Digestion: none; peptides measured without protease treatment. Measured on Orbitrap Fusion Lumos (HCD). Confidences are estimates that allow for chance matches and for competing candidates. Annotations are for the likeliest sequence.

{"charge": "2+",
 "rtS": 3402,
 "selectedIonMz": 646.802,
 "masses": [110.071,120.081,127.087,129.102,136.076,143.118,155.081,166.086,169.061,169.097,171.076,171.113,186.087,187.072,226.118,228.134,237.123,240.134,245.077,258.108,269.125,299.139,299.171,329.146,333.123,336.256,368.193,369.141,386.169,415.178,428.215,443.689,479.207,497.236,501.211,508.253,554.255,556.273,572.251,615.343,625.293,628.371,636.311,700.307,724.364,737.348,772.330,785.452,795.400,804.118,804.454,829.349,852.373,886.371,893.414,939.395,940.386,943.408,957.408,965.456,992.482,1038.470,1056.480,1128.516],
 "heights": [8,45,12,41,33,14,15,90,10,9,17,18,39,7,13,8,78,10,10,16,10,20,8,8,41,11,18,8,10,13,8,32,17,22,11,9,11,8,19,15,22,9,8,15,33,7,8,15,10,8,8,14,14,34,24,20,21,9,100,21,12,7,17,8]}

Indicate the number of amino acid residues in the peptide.
Residues: 13.

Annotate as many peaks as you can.
b10	957.41
y1	166.09
y2	237.12
immonium F	120.08
b3	333.12
b2	186.09
b9	886.37
b10-CH4SO	893.41
int. PAAQE	497.24
b10-NH3	940.39
b10-H2O	939.40
b6	572.25
int. PAAQ	368.19
int. AV	171.11
b11	1056.48
int. QE	258.11
b7	700.31
b8	829.35
int. AV-CO	143.12
b11-CH4SO	992.48
b5	501.21
int. PAAQEG	554.26
b3-CH4SO	269.13
int. PAA	240.13
int. AQEG	386.17
b2-NH3	169.06
int. PA	169.10
b6-CH4SO	508.25
int. AQE	329.15
int. GAVA	299.17
int. GAV	228.13
b7-CH4SO	636.31
b11-H2O	1038.47
int. EG	187.07

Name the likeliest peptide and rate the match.
GQM(ox)PAAQEGAVAF 99%

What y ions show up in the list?
y1 and y2.